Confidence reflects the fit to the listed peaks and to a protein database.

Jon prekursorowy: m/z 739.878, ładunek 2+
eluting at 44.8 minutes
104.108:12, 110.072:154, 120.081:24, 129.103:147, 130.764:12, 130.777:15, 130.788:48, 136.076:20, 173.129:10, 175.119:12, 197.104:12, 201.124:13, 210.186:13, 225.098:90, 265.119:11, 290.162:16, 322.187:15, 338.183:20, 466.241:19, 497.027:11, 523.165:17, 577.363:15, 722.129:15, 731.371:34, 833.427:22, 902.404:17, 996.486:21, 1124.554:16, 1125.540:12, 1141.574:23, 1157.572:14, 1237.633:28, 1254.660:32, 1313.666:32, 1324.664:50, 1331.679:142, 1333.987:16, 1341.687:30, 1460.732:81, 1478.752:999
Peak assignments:
322.187	y2
577.363	y4
1141.574	y9
1254.660	y10
1341.687	y11
225.098	b2
338.183	b3
466.241	b4
902.404	b8
1157.572	b10
1313.666	b11
833.427	y7-NH3
996.486	y8-NH3
1124.554	y9-NH3
1237.633	y10-NH3
1324.664	y11-NH3
197.104	a2
731.371	prec-NH3(2+)
1478.752	prec
110.072	immonium H
120.081	immonium F
136.076	immonium Y
First choice: HSIQYSGEVRRF (prob. 0.99)
PTMs: none
Formula: C65H99N21O19
Monoisotopic mass: 1477.7426 Da
Cleavages seen: 7 of 11
Species: Homo sapiens
Neutral mass: 1477.741 Da

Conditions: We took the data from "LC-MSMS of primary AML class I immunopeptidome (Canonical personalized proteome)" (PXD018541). Organism(s): Homo sapiens. Conditions of this sample: material: leukemic blasts; clinical group: acute myeloid leukemia; extract: MHC class I peptides. Digestion: none; peptides measured without protease treatment. The mass spectrometer used for acquisition was Q Exactive HF.